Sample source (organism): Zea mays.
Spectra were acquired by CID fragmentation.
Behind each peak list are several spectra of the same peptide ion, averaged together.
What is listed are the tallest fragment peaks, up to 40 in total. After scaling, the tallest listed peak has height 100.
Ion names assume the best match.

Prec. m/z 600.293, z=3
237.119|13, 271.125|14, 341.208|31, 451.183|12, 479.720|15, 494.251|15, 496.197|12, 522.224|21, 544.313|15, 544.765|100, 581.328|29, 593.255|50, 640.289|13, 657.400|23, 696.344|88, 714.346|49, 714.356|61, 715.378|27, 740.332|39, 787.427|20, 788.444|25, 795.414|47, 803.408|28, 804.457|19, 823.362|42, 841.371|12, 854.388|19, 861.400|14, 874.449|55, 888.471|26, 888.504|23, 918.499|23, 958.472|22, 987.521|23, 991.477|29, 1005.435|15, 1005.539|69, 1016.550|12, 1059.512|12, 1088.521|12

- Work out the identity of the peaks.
  - y5, 581.33
- y6 +D, 696.34
- y7 +V, 795.41
- y8 +Y, 958.47
- y9 +T, 1059.51
- b4, 451.18
- b5 +A, 522.22
- b6 +A, 593.26
- b7 +F, 740.33
- b8 +T, 841.37
- b8-H2O, 823.36

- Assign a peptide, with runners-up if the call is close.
  THPDAAFTYVDVYTAK, 0.99

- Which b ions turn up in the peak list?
  b4, b5, b6, b7 and b8.

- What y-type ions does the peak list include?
  y5, y6, y7, y8 and y9.